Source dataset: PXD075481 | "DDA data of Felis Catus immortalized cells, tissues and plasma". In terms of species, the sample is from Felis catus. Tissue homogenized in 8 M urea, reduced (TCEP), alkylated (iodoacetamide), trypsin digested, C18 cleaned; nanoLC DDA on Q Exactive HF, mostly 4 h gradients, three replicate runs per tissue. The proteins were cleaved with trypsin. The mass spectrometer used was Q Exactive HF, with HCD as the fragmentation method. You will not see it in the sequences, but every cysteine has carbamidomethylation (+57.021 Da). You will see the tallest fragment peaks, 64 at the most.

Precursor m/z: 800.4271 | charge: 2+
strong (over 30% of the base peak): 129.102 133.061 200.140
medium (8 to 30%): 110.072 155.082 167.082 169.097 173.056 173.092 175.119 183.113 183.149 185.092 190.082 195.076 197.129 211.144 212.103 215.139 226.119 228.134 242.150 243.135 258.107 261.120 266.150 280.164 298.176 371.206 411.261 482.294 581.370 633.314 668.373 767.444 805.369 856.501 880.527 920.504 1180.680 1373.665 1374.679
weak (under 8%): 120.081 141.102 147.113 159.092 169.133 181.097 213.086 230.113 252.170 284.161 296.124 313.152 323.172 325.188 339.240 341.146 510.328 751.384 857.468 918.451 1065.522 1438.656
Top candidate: VPSILAWIQETTAGN, 0.99
Chemical formula: C72H114N18O23
Share of listed intensity explained: 35%
Bond coverage: 9 of 14
Measured neutral mass: 1598.840 Da
Matched peaks:
133.061  y1
190.082  y2
261.120  y3
197.129  b2
284.161  b3
510.328  b5
581.370  b6
767.444  b7
880.527  b8
173.056  y2-NH3
266.150  b3-H2O
169.133  a2
212.103  TAG-H2O internal
230.113  TAG internal
280.164  PSI-H2O internal
298.176  PSI internal
371.206  LAW internal
411.261  PSIL internal
482.294  PSILA internal
668.373  PSILAW internal
159.092  imm(W)